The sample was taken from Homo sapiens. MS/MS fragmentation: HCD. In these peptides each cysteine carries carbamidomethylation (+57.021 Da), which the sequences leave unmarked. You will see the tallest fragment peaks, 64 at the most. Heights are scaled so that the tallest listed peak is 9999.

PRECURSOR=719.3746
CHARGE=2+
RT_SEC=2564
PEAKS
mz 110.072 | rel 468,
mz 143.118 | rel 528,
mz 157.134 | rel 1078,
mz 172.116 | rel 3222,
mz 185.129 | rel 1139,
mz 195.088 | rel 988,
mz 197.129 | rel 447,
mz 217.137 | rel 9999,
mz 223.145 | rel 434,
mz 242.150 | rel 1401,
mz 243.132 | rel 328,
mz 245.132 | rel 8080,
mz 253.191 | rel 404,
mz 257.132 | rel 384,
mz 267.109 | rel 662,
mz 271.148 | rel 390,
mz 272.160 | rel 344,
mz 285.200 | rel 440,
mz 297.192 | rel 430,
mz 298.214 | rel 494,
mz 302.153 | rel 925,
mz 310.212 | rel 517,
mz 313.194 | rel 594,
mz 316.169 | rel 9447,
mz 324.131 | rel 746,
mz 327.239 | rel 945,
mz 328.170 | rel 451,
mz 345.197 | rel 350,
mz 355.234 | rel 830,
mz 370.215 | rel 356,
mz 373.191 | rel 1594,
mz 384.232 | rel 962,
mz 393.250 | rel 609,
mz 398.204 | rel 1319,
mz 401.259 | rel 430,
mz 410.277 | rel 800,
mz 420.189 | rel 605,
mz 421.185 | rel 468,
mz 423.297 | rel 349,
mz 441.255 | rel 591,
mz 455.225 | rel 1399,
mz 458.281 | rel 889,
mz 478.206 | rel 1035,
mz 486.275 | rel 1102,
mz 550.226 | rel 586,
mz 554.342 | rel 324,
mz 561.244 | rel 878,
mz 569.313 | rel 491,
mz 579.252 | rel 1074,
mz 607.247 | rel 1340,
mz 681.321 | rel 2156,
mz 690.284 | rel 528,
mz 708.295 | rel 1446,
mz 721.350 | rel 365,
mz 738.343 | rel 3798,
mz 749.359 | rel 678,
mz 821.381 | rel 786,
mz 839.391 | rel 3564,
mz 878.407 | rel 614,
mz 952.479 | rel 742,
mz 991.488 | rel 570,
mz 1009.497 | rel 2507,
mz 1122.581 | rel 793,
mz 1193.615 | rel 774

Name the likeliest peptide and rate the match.
1. MLALGITGPEGHEL [very strong]

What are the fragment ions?
a2 at 217.137, b3 at 316.169, b2 at 245.132, y7 at 738.343, y8 at 839.391, y10 at 1009.497, y6 at 681.321, int. ALG at 242.150, y4 at 455.225, y3 at 398.204, int. LA at 185.129, b5 at 486.275, int. LA-CO at 157.134, int. GH at 195.088, a5 at 458.281, int. LALG at 355.234, y11 at 1122.581, y8-H2O at 821.381, y12 at 1193.615, int. EGH at 324.131, y9 at 952.479, int. HE at 267.109, int. PEGHE at 550.226, y10-H2O at 991.488, int. LAL at 298.214, immonium H at 110.072, int. PEGH at 421.185, int. GIT at 272.160, y2-H2O at 243.132

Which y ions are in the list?
y3, y4, y6, y7, y8, y9, y10, y11 and y12.

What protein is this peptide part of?
Dihydropyrimidinase (DPYS, Q14117), residues 206 to 219.

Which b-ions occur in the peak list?
b2, b3 and b5.